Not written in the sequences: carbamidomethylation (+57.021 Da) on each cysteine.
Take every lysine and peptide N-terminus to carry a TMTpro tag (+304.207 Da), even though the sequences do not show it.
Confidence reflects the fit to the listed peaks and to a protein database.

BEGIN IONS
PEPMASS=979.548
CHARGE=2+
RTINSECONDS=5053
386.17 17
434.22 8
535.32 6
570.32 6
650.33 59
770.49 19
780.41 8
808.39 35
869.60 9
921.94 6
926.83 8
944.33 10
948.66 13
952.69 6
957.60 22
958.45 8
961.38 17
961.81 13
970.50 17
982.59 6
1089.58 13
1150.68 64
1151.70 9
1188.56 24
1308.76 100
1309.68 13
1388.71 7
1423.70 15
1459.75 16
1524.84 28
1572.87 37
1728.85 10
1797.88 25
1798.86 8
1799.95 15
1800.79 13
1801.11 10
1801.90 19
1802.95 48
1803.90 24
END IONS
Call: ETDGTPALVSLALPGGR
Probability: 0.99
Modifications: only the fixed ones
Chemical formula: C79[13C]7H145N21[15N]2O28
Calculated mass: 1957.0805 Da
Explained intensity: 65%
From protein: glycogen phosphorylase (KY5_5584, A0A291QG66)
Position in protein: 196-212
Organism: Streptomyces formicae
Marked peaks:
386.17,y4
434.22,b1
535.32,b2
570.32,y6
650.33,b3
770.49,y8
780.41,a5
808.39,b5
869.60,y9
970.50,p-H2O(2+)
982.59,y10
1089.58,b8
1150.68,y12
1151.70,y12 13C
1188.56,b9
1308.76,y14
1309.68,y14 13C
1388.71,b11
1423.70,y15
1459.75,b12
1524.84,y16
1572.87,b13

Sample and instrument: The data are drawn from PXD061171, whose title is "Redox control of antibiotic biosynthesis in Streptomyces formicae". The biological material was derived from Streptomyces formicae. The study examines how the formicamycin biosynthetic gene cluster in Streptomyces formicae is regulated by its pathway-specific regulators, including the redox-sensitive MarR-family repressor ForJ. Whole-cell proteomics compared wild type with a forJ deletion mutant grown on solid medium, using TMT16plex multiplexing with high-pH reversed-phase fractionation. The proteins had been digested by trypsin. The measurements used Orbitrap Eclipse as the mass spectrometer and CID for fragmentation. Expect fragment mass errors of up to 0.5 m/z.